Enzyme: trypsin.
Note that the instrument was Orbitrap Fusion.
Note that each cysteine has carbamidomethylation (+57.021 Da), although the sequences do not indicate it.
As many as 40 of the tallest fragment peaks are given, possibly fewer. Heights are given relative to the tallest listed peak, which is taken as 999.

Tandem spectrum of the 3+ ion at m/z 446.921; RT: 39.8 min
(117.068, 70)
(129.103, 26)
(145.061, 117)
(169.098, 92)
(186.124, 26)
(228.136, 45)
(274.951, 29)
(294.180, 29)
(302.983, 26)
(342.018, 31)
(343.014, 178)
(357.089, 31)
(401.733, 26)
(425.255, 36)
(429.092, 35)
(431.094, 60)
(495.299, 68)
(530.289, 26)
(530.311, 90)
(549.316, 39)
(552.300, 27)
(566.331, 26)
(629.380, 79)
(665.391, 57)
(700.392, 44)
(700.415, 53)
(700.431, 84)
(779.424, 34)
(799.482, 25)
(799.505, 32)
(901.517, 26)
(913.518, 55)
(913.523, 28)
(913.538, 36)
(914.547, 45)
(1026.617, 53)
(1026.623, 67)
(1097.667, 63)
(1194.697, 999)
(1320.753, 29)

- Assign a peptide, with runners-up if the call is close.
  GSPAINVAVHVFK, 99%

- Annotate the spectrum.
  a2 = 117.068 | y1-H2O = 129.103 | b2 = 145.061 | internal PA = 169.098 | internal IN = 228.136 | y2 = 294.180 | y4 = 530.311 | internal PAINVA = 566.331 | y5 = 629.380 | y6 = 700.415 | y7 = 799.482 | y8 = 913.523 | y9 = 1026.617 | y10 = 1097.667 | y11 = 1194.697